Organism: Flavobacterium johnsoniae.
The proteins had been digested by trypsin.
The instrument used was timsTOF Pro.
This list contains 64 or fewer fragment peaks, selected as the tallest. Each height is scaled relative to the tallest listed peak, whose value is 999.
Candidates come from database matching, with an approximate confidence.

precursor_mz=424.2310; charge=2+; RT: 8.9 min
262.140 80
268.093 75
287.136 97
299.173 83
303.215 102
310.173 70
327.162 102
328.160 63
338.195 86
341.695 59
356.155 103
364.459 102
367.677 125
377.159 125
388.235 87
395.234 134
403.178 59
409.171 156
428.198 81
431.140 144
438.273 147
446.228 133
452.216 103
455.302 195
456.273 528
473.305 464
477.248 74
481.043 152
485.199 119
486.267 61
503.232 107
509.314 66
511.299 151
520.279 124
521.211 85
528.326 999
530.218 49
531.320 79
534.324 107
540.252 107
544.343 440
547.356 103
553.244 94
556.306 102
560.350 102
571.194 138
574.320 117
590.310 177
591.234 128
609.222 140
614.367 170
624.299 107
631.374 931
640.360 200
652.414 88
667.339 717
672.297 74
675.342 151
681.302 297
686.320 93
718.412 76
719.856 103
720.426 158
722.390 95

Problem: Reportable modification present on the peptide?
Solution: No.

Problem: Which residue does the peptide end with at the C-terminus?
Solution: K (lysine).

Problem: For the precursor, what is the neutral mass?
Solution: That works out to 846.447 Da: (m/z − 1.00728) × 2.

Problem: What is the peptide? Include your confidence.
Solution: ESSAQVVK
Confidence in the match: strong, 95%

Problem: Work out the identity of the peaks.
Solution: 287.136 (int. SAQ); 299.173 (int. AQV); 456.273 (y(4)-NH3); 473.305 (y(4)); 485.199 (b(5)-H2O); 544.343 (y(5)); 631.374 (y(6)); 718.412 (y(7))

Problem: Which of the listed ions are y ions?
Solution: y4, y5, y6 and y7.

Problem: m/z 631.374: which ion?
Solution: The signal at m/z 631.374 corresponds to y(6), namely the last 6 residues (SAQVVK), charge 1+.

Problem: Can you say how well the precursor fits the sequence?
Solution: Theoretical m/z 424.2296; mass error +3.2 ppm.